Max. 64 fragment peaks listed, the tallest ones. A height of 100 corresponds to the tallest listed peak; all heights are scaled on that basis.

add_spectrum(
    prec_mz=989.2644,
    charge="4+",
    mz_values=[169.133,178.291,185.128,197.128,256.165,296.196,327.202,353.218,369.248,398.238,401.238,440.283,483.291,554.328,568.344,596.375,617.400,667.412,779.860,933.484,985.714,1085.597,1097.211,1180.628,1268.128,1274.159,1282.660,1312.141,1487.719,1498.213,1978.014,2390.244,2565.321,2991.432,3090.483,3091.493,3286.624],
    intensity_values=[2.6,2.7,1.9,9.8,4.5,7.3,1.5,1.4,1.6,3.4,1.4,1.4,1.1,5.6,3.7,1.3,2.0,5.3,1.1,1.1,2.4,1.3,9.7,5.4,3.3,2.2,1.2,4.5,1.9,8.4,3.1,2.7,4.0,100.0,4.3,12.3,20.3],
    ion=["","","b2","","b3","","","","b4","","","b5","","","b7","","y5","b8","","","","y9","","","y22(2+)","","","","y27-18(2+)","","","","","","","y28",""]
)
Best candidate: AIAIAAGVPVVPGTDSPISSLHEAHEFSN[+0.9840]TYGFPIIFK
Conf.: 70%

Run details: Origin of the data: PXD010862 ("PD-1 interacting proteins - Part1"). Taxon: Mus musculus. Recorded for this sample: material: CD4+ effector T cells; extract: Strep-Tactin affinity purification of PD-1 complexes. The sample was digested using trypsin. Note that the instrument was Orbitrap Fusion Lumos. Note that fragments of known charge are reported as if singly charged.